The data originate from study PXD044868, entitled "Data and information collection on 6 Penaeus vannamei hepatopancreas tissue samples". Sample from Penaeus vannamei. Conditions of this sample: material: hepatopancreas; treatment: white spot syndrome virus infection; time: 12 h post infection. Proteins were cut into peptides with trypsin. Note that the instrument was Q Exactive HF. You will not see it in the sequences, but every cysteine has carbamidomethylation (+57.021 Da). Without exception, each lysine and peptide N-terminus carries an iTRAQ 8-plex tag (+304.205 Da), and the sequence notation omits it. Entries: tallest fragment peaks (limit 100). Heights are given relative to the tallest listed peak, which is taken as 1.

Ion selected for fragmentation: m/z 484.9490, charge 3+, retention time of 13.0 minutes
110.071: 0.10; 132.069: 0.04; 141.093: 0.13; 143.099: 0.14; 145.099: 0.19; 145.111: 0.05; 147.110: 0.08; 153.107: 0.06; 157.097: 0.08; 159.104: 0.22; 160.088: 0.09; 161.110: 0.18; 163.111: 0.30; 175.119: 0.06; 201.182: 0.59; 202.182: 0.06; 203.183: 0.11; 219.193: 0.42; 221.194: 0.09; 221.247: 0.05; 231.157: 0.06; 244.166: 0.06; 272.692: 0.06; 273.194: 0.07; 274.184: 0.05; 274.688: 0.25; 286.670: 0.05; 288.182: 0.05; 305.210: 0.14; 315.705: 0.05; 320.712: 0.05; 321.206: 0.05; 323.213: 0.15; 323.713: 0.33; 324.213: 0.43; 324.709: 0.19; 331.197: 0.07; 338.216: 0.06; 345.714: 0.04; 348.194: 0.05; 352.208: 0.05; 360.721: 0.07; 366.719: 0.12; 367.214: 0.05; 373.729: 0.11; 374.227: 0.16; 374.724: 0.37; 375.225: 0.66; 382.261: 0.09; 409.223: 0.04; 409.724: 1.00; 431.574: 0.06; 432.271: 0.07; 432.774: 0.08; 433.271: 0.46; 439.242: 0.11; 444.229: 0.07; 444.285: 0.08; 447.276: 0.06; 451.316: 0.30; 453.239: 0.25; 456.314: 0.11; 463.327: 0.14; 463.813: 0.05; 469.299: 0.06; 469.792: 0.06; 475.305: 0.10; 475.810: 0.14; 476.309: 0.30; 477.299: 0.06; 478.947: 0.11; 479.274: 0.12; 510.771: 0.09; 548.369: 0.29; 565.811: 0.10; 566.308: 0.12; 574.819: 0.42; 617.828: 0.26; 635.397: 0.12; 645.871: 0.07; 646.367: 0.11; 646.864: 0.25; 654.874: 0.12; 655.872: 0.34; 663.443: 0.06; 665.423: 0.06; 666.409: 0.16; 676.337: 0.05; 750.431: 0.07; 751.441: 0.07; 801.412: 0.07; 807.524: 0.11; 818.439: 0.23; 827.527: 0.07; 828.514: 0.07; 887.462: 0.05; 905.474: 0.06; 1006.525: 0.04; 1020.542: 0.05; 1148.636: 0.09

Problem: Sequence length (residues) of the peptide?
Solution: The peptide has 7 residues.

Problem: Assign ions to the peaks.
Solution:
- 231.157: b1++
- 274.688: y2++
- 288.182: b2++
- 305.210: cleaved tag
- 352.208: b3++
- 409.724: b4++
- 444.229: b5-H2O++
- 451.316: y1
- 453.239: b5++
- 478.947: precursor-H2O+++
- 479.274: precursor-NH3+++
- 548.369: y2
- 635.397: y3
- 750.431: y4
- 801.412: b4-NH3
- 818.439: b4
- 887.462: b5-H2O
- 905.474: b5

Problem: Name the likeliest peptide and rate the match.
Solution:
* RNQDSPK, 99%

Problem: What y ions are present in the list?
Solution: y1, y2, y3 and y4.

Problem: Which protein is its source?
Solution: Uncharacterized protein (C7M84_025251, A0A3R7MH40), residues 164 to 170.

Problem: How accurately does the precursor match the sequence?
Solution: Error -3.7 ppm vs. calculated m/z 484.9508.

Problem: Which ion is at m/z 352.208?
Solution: For m/z 352.208, the assignment is b3++: the first 3 residues (RNQ), charge 2+.